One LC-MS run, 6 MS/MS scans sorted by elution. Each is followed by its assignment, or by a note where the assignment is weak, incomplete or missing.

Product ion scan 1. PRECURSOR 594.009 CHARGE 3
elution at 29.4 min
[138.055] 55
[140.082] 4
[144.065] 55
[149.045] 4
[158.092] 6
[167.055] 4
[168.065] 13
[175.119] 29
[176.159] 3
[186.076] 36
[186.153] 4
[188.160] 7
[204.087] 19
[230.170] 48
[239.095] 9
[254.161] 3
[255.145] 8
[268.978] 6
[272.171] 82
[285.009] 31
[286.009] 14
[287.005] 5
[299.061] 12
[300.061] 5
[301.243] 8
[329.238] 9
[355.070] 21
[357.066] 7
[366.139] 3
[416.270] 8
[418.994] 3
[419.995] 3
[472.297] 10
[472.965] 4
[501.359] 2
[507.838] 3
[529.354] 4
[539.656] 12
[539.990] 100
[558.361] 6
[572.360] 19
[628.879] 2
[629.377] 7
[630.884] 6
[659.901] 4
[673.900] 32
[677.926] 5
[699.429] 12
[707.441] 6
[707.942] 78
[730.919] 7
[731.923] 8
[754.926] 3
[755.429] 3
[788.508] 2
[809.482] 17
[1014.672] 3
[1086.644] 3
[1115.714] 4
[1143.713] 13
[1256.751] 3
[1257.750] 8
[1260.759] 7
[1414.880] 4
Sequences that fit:
1. (tmt)-VS(O-HexNAc1Hex1)LK(tmt)QEPR | 90%
Share of listed intensity explained: 70%; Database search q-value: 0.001
Labelled peaks:
[138.055] 55 "ox HexNAc fragment"
[140.082] 4 "?"
[144.065] 55 "ox HexNAc fragment"
[149.045] 4 "?"
[158.092] 6 "y1-NH3"
[167.055] 4 "?"
[168.065] 13 "ox HexNAc-2H2O"
[175.119] 29 "y1"
[176.159] 3 "?"
[186.076] 36 "ox HexNAc-H2O"
[186.153] 4 "?"
[188.160] 7 "?"
[204.087] 19 "ox HexNAc"
[230.170] 48 "intact tag"
[239.095] 9 "?"
[254.161] 3 "y2-H2O"
[255.145] 8 "y2-NH3"
[268.978] 6 "?"
[272.171] 82 "y2"
[285.009] 31 "?"
[286.009] 14 "?"
[287.005] 5 "?"
[299.061] 12 "?"
[300.061] 5 "?"
[301.243] 8 "a1"
[329.238] 9 "b1"
[355.070] 21 "?"
[357.066] 7 "?"
[366.139] 3 "ox HexHexNAc"
[416.270] 8 "b2"
[418.994] 3 "?"
[419.995] 3 "?"
[472.297] 10 "Y0^3"
[472.965] 4 "?"
[501.359] 2 "a3"
[507.838] 3 "b5^2"
[529.354] 4 "b3"
[539.656] 12 "?"
[539.990] 100 "Y1^3"
[558.361] 6 "?"
[572.360] 19 "b6^2"
[628.879] 2 "?"
[629.377] 7 "?"
[630.884] 6 "?"
[659.901] 4 "?"
[673.900] 32 "?"
[677.926] 5 "?"
[699.429] 12 "?"
[707.441] 6 "?"
[707.942] 78 "Y0^2"
[730.919] 7 "?"
[731.923] 8 "?"
[754.926] 3 "?"
[755.429] 3 "?"
[788.508] 2 "?"
[809.482] 17 "Y1^2"
[1014.672] 3 "b5"
[1086.644] 3 "y7"
[1115.714] 4 "a6"
[1143.713] 13 "b6"
[1256.751] 3 "?"
[1257.750] 8 "?"
[1260.759] 7 "?"
[1414.880] 4 "Y0"

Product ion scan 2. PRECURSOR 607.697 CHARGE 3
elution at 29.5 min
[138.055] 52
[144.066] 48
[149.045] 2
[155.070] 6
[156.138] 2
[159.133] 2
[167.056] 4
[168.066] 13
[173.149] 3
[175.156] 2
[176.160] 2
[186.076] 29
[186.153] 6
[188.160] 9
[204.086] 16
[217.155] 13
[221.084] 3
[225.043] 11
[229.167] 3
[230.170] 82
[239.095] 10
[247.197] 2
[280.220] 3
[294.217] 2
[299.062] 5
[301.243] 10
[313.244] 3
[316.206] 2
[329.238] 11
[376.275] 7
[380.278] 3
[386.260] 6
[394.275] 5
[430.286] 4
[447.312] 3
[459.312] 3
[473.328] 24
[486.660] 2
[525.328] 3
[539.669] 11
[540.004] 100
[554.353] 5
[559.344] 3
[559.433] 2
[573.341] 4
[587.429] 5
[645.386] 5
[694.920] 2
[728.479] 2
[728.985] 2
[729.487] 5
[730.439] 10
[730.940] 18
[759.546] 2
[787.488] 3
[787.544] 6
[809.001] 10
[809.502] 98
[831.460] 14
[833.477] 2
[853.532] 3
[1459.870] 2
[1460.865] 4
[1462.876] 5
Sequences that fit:
1. (tmt)-VTK(tmt)PC(cam)TPK(tmt) + O-linked sugar of composition HexNAc1 (+203.079 Da) (site open) | 90%
Labelled peaks:
[138.055] 52 "ox HexNAc fragment"
[144.066] 48 "ox HexNAc fragment"
[149.045] 2 "?"
[155.070] 6 "?"
[156.138] 2 "?"
[159.133] 2 "?"
[167.056] 4 "?"
[168.066] 13 "ox HexNAc-2H2O"
[173.149] 3 "?"
[175.156] 2 "?"
[176.160] 2 "?"
[186.076] 29 "ox HexNAc-H2O"
[186.153] 6 "?"
[188.160] 9 "?"
[204.086] 16 "ox HexNAc"
[217.155] 13 "?"
[221.084] 3 "?"
[225.043] 11 "?"
[229.167] 3 "?"
[230.170] 82 "intact tag"
[239.095] 10 "?"
[247.197] 2 "?"
[280.220] 3 "?"
[294.217] 2 "?"
[299.062] 5 "?"
[301.243] 10 "a1"
[313.244] 3 "?"
[316.206] 2 "?"
[329.238] 11 "b1"
[376.275] 7 "y1"
[380.278] 3 "?"
[386.260] 6 "?"
[394.275] 5 "b3^2"
[430.286] 4 "b2"
[447.312] 3 "?"
[459.312] 3 "TK(tmt) internal"
[473.328] 24 "y2"
[486.660] 2 "?"
[525.328] 3 "?"
[539.669] 11 "?"
[540.004] 100 "Y0^3"
[554.353] 5 "?"
[559.344] 3 "?"
[559.433] 2 "?"
[573.341] 4 "b6^2"
[587.429] 5 "?"
[645.386] 5 "y7^2"
[694.920] 2 "?"
[728.479] 2 "?"
[728.985] 2 "?"
[729.487] 5 "?"
[730.439] 10 "?"
[730.940] 18 "?"
[759.546] 2 "a3"
[787.488] 3 "?"
[787.544] 6 "b3"
[809.001] 10 "?"
[809.502] 98 "Y0^2"
[831.460] 14 "y5"
[833.477] 2 "?"
[853.532] 3 "?"
[1459.870] 2 "?"
[1460.865] 4 "?"
[1462.876] 5 "?"

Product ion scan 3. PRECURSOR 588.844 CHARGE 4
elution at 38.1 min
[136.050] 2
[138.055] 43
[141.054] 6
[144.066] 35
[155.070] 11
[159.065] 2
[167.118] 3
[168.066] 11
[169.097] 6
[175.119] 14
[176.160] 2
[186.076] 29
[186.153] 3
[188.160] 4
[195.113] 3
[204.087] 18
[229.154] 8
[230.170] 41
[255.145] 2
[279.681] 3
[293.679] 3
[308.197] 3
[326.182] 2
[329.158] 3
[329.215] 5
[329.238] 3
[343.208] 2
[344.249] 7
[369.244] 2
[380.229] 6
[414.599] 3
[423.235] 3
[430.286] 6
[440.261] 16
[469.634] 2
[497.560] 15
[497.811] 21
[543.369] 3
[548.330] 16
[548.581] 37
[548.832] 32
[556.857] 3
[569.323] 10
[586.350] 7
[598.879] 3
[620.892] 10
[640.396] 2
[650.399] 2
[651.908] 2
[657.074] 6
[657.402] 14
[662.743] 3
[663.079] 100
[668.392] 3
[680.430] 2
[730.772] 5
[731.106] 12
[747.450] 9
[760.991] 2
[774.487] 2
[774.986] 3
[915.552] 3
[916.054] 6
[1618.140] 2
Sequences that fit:
1. (tmt)-RAEVPT(O-HexNAc1Hex1)K(tmt)PPLPPAR | 90%
Share of listed intensity explained: 81%; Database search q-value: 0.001
Labelled peaks:
[136.050] 2 "?"
[138.055] 43 "ox HexNAc fragment"
[141.054] 6 "?"
[144.066] 35 "ox HexNAc fragment"
[155.070] 11 "?"
[159.065] 2 "?"
[167.118] 3 "PP-CO internal"
[168.066] 11 "ox HexNAc-2H2O"
[169.097] 6 "PA internal"
[175.119] 14 "y1"
[176.160] 2 "?"
[186.076] 29 "ox HexNAc-H2O"
[186.153] 3 "?"
[188.160] 4 "?"
[195.113] 3 "PP internal"
[204.087] 18 "ox HexNAc"
[229.154] 8 "b2^2"
[230.170] 41 "intact tag"
[255.145] 2 "?"
[279.681] 3 "?"
[293.679] 3 "b3^2"
[308.197] 3 "PPL internal"
[326.182] 2 "y3-NH3"
[329.158] 3 "?"
[329.215] 5 "?"
[329.238] 3 "?"
[343.208] 2 "y3"
[344.249] 7 "?"
[369.244] 2 "?"
[380.229] 6 "?"
[414.599] 3 "?"
[423.235] 3 "y4-NH3"
[430.286] 6 "?"
[440.261] 16 "y4"
[469.634] 2 "?"
[497.560] 15 "Y0^4"
[497.811] 21 "Y0^4 iso1"
[543.369] 3 "?"
[548.330] 16 "Y1^4"
[548.581] 37 "Y1^4 iso1"
[548.832] 32 "Y1^4 iso2"
[556.857] 3 "?"
[569.323] 10 "b3-NH3"
[586.350] 7 "b3"
[598.879] 3 "?"
[620.892] 10 "b7^2"
[640.396] 2 "?"
[650.399] 2 "y6"
[651.908] 2 "y10^2"
[657.074] 6 "?"
[657.402] 14 "?"
[662.743] 3 "?"
[663.079] 100 "Y0^3"
[668.392] 3 "b4-NH3"
[680.430] 2 "?"
[730.772] 5 "Y1^3"
[731.106] 12 "Y1^3 iso1"
[747.450] 9 "y7"
[760.991] 2 "?"
[774.487] 2 "b10^2"
[774.986] 3 "b10^2 iso1"
[915.552] 3 "?"
[916.054] 6 "?"
[1618.140] 2 "?"

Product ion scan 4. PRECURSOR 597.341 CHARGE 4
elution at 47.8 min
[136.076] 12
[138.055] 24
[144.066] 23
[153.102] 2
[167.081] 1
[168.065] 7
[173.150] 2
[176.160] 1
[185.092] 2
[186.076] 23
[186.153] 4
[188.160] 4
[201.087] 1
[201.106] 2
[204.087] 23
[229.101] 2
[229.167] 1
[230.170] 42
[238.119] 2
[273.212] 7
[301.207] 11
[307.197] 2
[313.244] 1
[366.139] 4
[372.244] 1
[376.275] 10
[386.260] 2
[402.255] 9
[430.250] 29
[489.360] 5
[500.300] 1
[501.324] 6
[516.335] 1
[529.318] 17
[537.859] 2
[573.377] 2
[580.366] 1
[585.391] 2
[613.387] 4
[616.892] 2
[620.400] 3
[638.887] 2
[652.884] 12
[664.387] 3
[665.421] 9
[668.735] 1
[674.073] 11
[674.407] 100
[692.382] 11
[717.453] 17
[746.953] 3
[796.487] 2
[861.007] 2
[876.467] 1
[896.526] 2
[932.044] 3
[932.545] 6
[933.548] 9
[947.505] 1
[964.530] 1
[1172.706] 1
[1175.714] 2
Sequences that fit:
1. (tmt)-AEVYPS(O-HexNAc1Hex1)AK(tmt)PMIK(tmt) | 90%
Share of listed intensity explained: 87%; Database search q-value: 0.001
Labelled peaks:
[136.076] 12 "Y immonium"
[138.055] 24 "ox HexNAc fragment"
[144.066] 23 "ox HexNAc fragment"
[153.102] 2 "?"
[167.081] 1 "PS-H2O internal"
[168.065] 7 "ox HexNAc-2H2O"
[173.150] 2 "?"
[176.160] 1 "?"
[185.092] 2 "PS internal"
[186.076] 23 "ox HexNAc-H2O"
[186.153] 4 "?"
[188.160] 4 "?"
[201.087] 1 "?"
[201.106] 2 "PM-CO internal"
[204.087] 23 "ox HexNAc"
[229.101] 2 "PM internal"
[229.167] 1 "?"
[230.170] 42 "intact tag"
[238.119] 2 "?"
[273.212] 7 "a1"
[301.207] 11 "b1"
[307.197] 2 "?"
[313.244] 1 "?"
[366.139] 4 "ox HexHexNAc"
[372.244] 1 "?"
[376.275] 10 "y1"
[386.260] 2 "?"
[402.255] 9 "a2"
[430.250] 29 "b2"
[489.360] 5 "y2"
[500.300] 1 "?"
[501.324] 6 "a3"
[516.335] 1 "SAK(tmt) internal"
[529.318] 17 "b3"
[537.859] 2 "y5^2"
[573.377] 2 "y6^2"
[580.366] 1 "?"
[585.391] 2 "?"
[613.387] 4 "PSAK(tmt) internal"
[616.892] 2 "y7^2"
[620.400] 3 "y3"
[638.887] 2 "?"
[652.884] 12 "b8^2"
[664.387] 3 "a4"
[665.421] 9 "y8^2"
[668.735] 1 "?"
[674.073] 11 "?"
[674.407] 100 "Y0^3"
[692.382] 11 "b4"
[717.453] 17 "y4"
[746.953] 3 "y9^2"
[796.487] 2 "y10^2"
[861.007] 2 "y11^2"
[876.467] 1 "b6"
[896.526] 2 "?"
[932.044] 3 "?"
[932.545] 6 "?"
[933.548] 9 "?"
[947.505] 1 "b7"
[964.530] 1 "?"
[1172.706] 1 "?"
[1175.714] 2 "?"

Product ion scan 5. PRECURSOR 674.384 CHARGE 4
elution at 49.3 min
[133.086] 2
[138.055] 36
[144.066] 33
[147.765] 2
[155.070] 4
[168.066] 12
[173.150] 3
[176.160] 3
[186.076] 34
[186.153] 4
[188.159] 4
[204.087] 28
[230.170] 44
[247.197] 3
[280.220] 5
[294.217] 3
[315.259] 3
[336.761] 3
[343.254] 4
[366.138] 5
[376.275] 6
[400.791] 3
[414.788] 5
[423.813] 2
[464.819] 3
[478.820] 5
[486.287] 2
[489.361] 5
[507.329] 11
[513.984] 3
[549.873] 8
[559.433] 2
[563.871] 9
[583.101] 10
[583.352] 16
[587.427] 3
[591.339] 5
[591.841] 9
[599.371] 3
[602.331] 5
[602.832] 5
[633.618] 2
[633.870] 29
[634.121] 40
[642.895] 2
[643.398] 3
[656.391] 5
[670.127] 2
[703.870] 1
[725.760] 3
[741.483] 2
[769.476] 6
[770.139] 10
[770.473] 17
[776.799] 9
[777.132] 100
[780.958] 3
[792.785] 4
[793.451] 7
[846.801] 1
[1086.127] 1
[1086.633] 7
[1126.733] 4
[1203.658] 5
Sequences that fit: unknown

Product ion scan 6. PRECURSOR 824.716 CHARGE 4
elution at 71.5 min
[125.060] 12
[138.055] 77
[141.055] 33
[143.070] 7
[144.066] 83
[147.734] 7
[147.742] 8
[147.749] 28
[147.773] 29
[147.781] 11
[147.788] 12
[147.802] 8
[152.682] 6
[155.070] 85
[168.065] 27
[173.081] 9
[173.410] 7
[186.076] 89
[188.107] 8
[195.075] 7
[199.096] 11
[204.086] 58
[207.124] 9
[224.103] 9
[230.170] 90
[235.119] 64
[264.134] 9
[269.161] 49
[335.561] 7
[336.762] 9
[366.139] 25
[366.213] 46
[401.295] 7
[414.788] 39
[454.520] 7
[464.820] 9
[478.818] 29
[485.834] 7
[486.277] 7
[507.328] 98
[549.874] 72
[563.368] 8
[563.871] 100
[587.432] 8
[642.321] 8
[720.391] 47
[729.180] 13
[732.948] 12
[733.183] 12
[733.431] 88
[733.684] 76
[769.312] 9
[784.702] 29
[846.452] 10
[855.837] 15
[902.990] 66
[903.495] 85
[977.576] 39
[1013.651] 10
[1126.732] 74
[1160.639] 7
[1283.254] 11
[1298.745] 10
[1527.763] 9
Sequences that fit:
1. (tmt)-K(tmt)LQQGIPPS(O-HexNAc1Hex1)GPAGELK(tmt)FEPHI | 90%
Share of listed intensity explained: 70%; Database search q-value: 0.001
Labelled peaks:
[125.060] 12 "?"
[138.055] 77 "ox HexNAc fragment"
[141.055] 33 "?"
[143.070] 7 "?"
[144.066] 83 "ox HexNAc fragment"
[147.734] 7 "?"
[147.742] 8 "?"
[147.749] 28 "?"
[147.773] 29 "?"
[147.781] 11 "?"
[147.788] 12 "?"
[147.802] 8 "?"
[152.682] 6 "?"
[155.070] 85 "?"
[168.065] 27 "ox HexNAc-2H2O"
[173.081] 9 "?"
[173.410] 7 "?"
[186.076] 89 "ox HexNAc-H2O"
[188.107] 8 "?"
[195.075] 7 "?"
[199.096] 11 "?"
[204.086] 58 "ox HexNAc"
[207.124] 9 "PH-CO internal"
[224.103] 9 "?"
[230.170] 90 "intact tag"
[235.119] 64 "PH internal"
[264.134] 9 "?"
[269.161] 49 "y2"
[335.561] 7 "?"
[336.762] 9 "?"
[366.139] 25 "ox HexHexNAc"
[366.213] 46 "y3"
[401.295] 7 "?"
[414.788] 39 "b3^2"
[454.520] 7 "?"
[464.820] 9 "?"
[478.818] 29 "b4^2"
[485.834] 7 "?"
[486.277] 7 "?"
[507.328] 98 "b5^2"
[549.874] 72 "?"
[563.368] 8 "?"
[563.871] 100 "b6^2"
[587.432] 8 "b1"
[642.321] 8 "y5"
[720.391] 47 "?"
[729.180] 13 "?"
[732.948] 12 "b10^2"
[733.183] 12 "?"
[733.431] 88 "Y0^4"
[733.684] 76 "Y0^4 iso1"
[769.312] 9 "?"
[784.702] 29 "?"
[846.452] 10 "?"
[855.837] 15 "b18^3"
[902.990] 66 "y15^2"
[903.495] 85 "y15^2 iso1"
[977.576] 39 "Y0^3"
[1013.651] 10 "b5"
[1126.732] 74 "b6"
[1160.639] 7 "?"
[1283.254] 11 "b18^2"
[1298.745] 10 "?"
[1527.763] 9 "?"

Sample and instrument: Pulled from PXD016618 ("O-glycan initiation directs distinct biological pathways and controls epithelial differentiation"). The sample was taken from Homo sapiens. The study asks which biological pathways depend on each of the three main O-glycan initiating enzymes (GalNAc-T1, T2, T3) in keratinocytes. Isogenic HaCaT knockout lines were compared with wild type using transcriptomics, phosphoproteomics and differential O-glycoproteomics. These runs are high pH fractions of one TMT10plex-labelled mix of wild type and knockout clones, enriched for O-glycopeptides by Jacalin lectin. Reduction, alkylation, tryptic digestion, neuraminidase desialylation, TMT10plex labelling of wild type and GALNT1/2/3 knockout clones, Jacalin lectin weak affinity enrichment, high pH fractionation; nanoLC on Orbitrap Fusion with HCD/ETD fragmentation. Sample conditions: run type: fraction series; strain: HaCaT; material: keratinocyte cell line; extract: Jacalin lectin enriched desialylated O-glycopeptides; method: TMT10plex, Orbitrap Fusion, HCD/ETD; mixed conditions: wild type, GALNT1 knockout, GALNT2 knockout, GALNT3 knockout (three clones each); fraction: high pH fraction 7. The peptides result from digestion with trypsin.